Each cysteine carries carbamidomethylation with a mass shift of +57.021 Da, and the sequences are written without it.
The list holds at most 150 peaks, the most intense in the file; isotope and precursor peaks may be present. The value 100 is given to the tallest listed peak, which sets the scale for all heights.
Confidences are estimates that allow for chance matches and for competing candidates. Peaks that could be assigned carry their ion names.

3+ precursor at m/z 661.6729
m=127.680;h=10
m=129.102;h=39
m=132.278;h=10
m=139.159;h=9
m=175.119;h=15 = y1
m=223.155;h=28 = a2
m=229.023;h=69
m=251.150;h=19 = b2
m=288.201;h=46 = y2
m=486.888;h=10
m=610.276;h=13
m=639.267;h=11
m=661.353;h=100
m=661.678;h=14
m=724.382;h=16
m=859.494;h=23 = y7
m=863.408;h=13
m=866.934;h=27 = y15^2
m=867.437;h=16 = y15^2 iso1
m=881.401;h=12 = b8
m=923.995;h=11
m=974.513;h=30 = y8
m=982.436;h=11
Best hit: HLAETAEEKDTELLDLR (good)
Formula: C84H139N23O32
Monoisotopic mass: 1981.9956 Da
Precursor mass error: +0.6 ppm
Backbone bonds with an ion: 6 of 16
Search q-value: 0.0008
Species: Homo sapiens
Order taken from the database: H1-L2, A3-E8, T11-D15

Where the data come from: The specimen is from Homo sapiens. Sample details: material: frontal cortex; clinical group: Alzheimer's disease. Protease used: trypsin. Fragment spectra were generated by HCD and measured on Orbitrap Eclipse.